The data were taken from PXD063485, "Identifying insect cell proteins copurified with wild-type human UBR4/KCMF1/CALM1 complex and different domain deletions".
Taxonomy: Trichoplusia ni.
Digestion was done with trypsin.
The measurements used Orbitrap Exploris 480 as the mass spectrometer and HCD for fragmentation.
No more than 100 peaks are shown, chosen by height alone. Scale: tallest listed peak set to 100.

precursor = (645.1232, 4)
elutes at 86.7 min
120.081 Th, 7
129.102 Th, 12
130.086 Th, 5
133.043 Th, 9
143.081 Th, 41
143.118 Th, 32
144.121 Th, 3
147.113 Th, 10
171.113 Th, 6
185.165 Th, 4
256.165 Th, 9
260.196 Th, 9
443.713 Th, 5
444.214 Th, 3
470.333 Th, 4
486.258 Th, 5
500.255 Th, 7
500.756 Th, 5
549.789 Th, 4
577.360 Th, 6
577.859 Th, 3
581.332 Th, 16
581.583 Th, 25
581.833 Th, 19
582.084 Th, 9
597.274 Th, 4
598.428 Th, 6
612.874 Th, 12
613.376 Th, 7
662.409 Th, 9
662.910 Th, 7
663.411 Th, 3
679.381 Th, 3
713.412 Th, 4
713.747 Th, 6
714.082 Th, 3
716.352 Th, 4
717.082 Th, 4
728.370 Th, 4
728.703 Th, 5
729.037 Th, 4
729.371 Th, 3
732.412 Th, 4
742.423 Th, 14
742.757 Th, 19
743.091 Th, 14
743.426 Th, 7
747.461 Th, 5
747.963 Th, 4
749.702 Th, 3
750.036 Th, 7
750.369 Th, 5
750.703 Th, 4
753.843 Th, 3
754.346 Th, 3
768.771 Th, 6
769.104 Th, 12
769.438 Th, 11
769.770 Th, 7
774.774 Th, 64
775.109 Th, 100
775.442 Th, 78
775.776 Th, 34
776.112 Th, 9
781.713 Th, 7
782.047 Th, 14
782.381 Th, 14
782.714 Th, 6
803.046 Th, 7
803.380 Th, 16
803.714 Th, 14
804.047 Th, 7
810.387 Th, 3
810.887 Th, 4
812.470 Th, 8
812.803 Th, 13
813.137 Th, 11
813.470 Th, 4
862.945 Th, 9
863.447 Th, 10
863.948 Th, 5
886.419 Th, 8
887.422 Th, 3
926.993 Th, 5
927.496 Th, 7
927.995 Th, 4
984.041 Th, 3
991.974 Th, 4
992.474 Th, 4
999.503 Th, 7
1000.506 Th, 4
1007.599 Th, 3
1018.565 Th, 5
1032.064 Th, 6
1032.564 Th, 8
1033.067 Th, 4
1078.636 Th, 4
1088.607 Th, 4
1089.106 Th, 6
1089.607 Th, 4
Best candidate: (+43.01)-VLPSSNRGMVGIVAGGGRIDKPILK (0.80); else another sequence or form (0.20)
Matched peaks:
m/z 147.113: y1
m/z 260.196: y2
m/z 470.333: y4
m/z 598.428: y5
m/z 577.360: y11²⁺
m/z 612.874: y12²⁺
m/z 662.409: y13²⁺
m/z 747.461: y15²⁺
m/z 713.412: y21³⁺
m/z 742.423: y22³⁺
m/z 774.774: y23³⁺
m/z 581.332: y23⁴⁺
m/z 812.470: y24³⁺
m/z 143.081: b1
m/z 256.165: b2
m/z 129.102: y1-H2O
m/z 130.086: y1-NH3
m/z 577.859: y11²⁺ iso1
m/z 581.583: y23⁴⁺ iso1
m/z 581.833: y23⁴⁺ iso2
m/z 582.084: y23⁴⁺ iso3
m/z 613.376: y12²⁺ iso1
m/z 662.910: y13²⁺ iso1
m/z 663.411: y13²⁺ iso2
m/z 713.747: y21³⁺ iso1
m/z 714.082: y21³⁺ iso2
m/z 742.757: y22³⁺ iso1
m/z 743.091: y22³⁺ iso2
m/z 743.426: y22³⁺ iso3
m/z 747.963: y15²⁺ iso1
m/z 775.109: y23³⁺ iso1
m/z 775.442: y23³⁺ iso2
m/z 775.776: y23³⁺ iso3
m/z 812.803: y24³⁺ iso1
m/z 813.137: y24³⁺ iso2
m/z 813.470: y24³⁺ iso3